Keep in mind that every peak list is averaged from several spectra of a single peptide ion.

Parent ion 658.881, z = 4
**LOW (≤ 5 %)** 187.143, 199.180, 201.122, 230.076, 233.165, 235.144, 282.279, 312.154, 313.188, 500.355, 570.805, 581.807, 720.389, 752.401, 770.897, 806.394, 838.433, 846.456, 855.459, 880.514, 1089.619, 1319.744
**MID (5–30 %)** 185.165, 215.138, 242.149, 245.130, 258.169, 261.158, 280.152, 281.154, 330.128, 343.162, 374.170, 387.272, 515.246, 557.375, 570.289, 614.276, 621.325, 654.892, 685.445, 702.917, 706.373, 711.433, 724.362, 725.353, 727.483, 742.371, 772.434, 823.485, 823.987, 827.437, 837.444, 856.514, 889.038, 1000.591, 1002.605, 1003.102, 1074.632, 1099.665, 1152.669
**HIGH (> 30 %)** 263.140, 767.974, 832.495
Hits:
1. ATIN[Deamidated]DIGGILELIRPLEQQGILVR	good, 90%
Mods: deamidation on N4 | Chemical formula: C117H202N32O36 | Calculated monoisotopic mass: 2631.4960 Da | Share of listed intensity explained: 37% | From protein: Amino-acid acetyltransferase (argA, P0A6C5) | Species: Escherichia coli | Residues whose order the peaks leave open: A1-I6, G7-I9, P15-Q19, L22-R24
Peaks accounted for: 343.162: int DIGG | 387.272: y3+ | 500.355: y4+ | 557.375: y5+ | 654.892: y11++ | 702.917: y12-NH3++ | 711.433: y12++ | 725.353: b8-H2O+ | 767.974: y13++ | 823.485: y14-H2O++ | 823.987: y14-NH3++ | 832.495: y14++ | 838.433: b9-H2O+ | 889.038: y15++ | 1002.605: y18++ | 1003.102: y18++ M+1 | 1152.669: y10+

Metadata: The sample is from Escherichia coli. Precursors were fragmented using HCD.